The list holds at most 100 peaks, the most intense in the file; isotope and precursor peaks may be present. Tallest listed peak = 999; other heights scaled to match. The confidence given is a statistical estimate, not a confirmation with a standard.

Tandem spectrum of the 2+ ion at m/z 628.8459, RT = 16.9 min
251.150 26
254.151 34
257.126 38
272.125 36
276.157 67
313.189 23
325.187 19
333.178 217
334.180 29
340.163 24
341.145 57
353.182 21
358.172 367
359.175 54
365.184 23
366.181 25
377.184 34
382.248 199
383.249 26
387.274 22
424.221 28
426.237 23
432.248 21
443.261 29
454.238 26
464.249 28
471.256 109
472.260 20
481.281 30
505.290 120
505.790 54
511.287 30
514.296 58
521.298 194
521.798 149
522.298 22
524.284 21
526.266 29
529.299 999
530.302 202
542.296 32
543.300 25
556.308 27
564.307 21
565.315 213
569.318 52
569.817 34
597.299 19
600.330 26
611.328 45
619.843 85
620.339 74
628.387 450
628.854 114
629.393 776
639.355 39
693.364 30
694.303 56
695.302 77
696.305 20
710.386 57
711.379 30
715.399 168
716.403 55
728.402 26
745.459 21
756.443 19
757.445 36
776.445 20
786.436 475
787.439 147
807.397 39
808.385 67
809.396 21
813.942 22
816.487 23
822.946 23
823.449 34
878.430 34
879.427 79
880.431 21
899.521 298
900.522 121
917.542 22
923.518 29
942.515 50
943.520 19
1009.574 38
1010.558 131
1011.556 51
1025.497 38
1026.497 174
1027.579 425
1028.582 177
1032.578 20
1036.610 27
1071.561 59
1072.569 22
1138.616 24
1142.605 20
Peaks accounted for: 254.151 [internal PVG]; 257.126 [internal QQ]; 276.157 [y2]; 313.189 [internal QIA]; 333.178 [y3]; 334.180 [y3+i]; 340.163 [b3-H2O]; 341.145 [b3-NH3]; 358.172 [b3]; 359.175 [b3+i]; 382.248 [internal PVGK]; 383.249 [internal PVGK+i]; 432.248 [y4]; 443.261 [a4]; 471.256 [b4]; 472.260 [b4+i]; 505.290 [y10-H2O²⁺]; 505.790 [y10-H2O²⁺+i]; 511.287 [y5-H2O]; 514.296 [y10²⁺]; 524.284 [b5-H2O]; 529.299 [y5]; 530.302 [y5+i]; 542.296 [b5]; 569.318 [y11-H2O²⁺]; 569.817 [y11-H2O²⁺+i]; 619.843 [p-H2O²⁺]; 620.339 [p-H2O²⁺+i]; 710.386 [b7-H2O]; 715.399 [y7]; 716.403 [y7+i]; 728.402 [b7]; 786.436 [y8]; 787.439 [y8+i]; 899.521 [y9]; 900.522 [y9+i]; 1009.574 [y10-H2O]; 1010.558 [y10-NH3]; 1011.556 [y10-NH3+i]; 1027.579 [y10]; 1028.582 [y10+i]; 1138.616 [y11-NH3]
Best candidate: TQQIASVPVGKE
Chance of being right: 99%
Monoisotopic mass: 1255.6772 Da | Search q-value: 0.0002 | Source protein: ATP synthase subunit alpha (atpA, Q1CWT2) | Location: 91-102 | Taxon: Myxococcus xanthus | Neutral mass: 1255.677 Da | Residues whose order the peaks leave open: T1-Q2, S6-V7, K11-E12

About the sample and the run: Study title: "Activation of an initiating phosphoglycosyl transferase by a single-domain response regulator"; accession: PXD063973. The sample was obtained from Myxococcus xanthus DK 1622. The sample: strain: DK1622 background; material: cells. Proteolysis was carried out with trypsin. Data were collected with HCD fragmentation on Orbitrap Exploris 480.